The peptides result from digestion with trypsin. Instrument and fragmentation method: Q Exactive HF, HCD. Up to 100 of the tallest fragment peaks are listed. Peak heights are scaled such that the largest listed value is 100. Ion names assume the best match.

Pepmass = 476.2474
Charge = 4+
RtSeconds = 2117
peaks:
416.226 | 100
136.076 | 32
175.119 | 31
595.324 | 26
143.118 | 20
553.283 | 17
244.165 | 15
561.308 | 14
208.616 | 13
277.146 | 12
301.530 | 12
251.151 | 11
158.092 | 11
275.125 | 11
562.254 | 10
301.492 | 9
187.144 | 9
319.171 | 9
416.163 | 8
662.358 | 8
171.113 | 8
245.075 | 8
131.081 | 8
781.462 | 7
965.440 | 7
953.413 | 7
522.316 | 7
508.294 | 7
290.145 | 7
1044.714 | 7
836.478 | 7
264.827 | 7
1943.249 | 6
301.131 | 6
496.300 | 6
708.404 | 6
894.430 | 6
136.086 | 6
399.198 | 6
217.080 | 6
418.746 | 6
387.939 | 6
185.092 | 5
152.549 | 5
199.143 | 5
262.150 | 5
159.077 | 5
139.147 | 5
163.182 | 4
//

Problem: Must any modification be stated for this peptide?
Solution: Yes. To be listed: carbamidomethylation on the N-terminus.

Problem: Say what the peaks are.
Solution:
y1 +R	175.119
y3 +SG	319.171
y4 +P	416.226
y4²⁺	208.616
y5 +H	553.283
y5²⁺	277.146
y8 +GLL	836.478
y8²⁺	418.746
b1 +[Carbamidomethyl]-T	159.077
b7	953.413
b9²⁺ +IG	562.254
y1-NH3	158.092
y4-NH3	399.198
a1	131.081
a2	244.165
internal IG-CO	143.118
internal IG	171.113
internal PS	185.092
internal DE-CO	217.080
internal DE	245.075
internal LH	251.151
internal HH	275.125
internal HY	301.131
Y immonium	136.076

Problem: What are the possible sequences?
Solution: [Carbamidomethyl]-TLHHYDEIGLLHPSGR (very likely)

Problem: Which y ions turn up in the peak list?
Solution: y1, y3, y4, y5 and y8.

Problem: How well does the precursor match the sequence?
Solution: The theoretical value, m/z 476.2459, yields a relative error of +3.2 ppm.

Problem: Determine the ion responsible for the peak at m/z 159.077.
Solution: At m/z 159.077: b1, corresponding to the first residue (T), charge 1+.

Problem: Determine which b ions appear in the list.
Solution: b1, b7 and b9.